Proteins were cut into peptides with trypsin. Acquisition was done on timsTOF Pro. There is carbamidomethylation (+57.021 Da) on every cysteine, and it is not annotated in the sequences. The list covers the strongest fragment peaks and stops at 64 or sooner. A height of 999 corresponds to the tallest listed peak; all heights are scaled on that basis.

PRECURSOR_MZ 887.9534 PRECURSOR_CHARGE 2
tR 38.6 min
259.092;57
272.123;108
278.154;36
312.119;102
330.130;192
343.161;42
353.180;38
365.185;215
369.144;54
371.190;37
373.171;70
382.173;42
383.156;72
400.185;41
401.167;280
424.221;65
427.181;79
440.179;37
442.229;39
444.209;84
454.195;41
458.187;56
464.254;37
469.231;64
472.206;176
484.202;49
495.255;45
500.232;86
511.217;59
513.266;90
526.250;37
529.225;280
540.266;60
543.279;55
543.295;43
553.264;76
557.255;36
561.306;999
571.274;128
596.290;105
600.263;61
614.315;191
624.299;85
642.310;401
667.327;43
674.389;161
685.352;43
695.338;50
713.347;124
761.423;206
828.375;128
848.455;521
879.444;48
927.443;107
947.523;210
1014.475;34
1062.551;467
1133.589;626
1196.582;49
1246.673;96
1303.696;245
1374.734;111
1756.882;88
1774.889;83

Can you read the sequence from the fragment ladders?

The precursor appears at m/z 887.9534 with charge 2+; its neutral mass is 1773.892 Da.

The y series is read from the C-terminus and starts from water plus a proton (19.018):
y2 278.154: +259.136 = a gap consistent with K + M
y3 365.185: +87.031 = S
y4 464.254: +99.069 = V
y5 561.306: +97.052 = P
y6 674.389: +113.083 = L/I
y7 761.423: +87.034 = S
y8 848.455: +87.032 = S
y9 947.523: +99.068 = V
y10 1062.551: +115.028 = D
y11 1133.589: +71.038 = A
y12 1246.673: +113.084 = L/I
y13 1303.696: +57.023 = G
y14 1374.734: +71.038 = A
MH+ exceeds the last y ion by 400.17, corresponding to a stretch that the mass alone does not identify

Starting from a proton (1.007), the b series reads from the N-terminus:
b(n) 272.123: +271.116 = a gap consistent with D + R
b(n) 401.167: +129.044 = E
b(n) 472.206: +71.039 = A
b(n) 529.225: +57.019 = G
b(n) 642.310: +113.085 = L/I
b(n) 713.347: +71.037 = A
b(n) 828.375: +115.028 = D
b(n) 927.443: +99.068 = V
b(n) 1014.475: +87.032 = S

The steps fix <gap 271.116>EAGLADVSSLPVS<gap 259.136>, where a mass stands for residues that they leave open. L = Leu or Ile.

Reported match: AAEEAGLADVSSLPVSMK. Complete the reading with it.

The gap of 271.116 is AAE, calculated 271.117.
The gap of 259.136 is MK, calculated 259.135.
The peptide's calculated mass is 1773.882 Da.

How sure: 0.99
Peak assignments: 278.154 (y2); 365.185 (y3); 464.254 (y4); 561.306 (y5); 674.389 (y6); 761.423 (y7); 848.455 (y8); 947.523 (y9); 1062.551 (y10); 1133.589 (y11); 1246.673 (y12); 1303.696 (y13); 1374.734 (y14); 272.123 (b3); 401.167 (b4); 472.206 (b5); 529.225 (b6); 642.310 (b7); 713.347 (b8); 828.375 (b9); 927.443 (b10); 1014.475 (b11); 543.295 (y5-H2O); 383.156 (b4-H2O); 454.195 (b5-H2O); 511.217 (b6-H2O); 624.299 (b7-H2O); 695.338 (b8-H2O); 1196.582 (b13-H2O); 373.171 (a4); 444.209 (a5); 614.315 (a7); 685.352 (a8); 879.444 (parent-NH3^2); 1774.889 (parent); 259.092 (int(EE)); 312.119 (int(AEE-H2O)); 330.130 (int(AEE)); 371.190 (int(EAGL))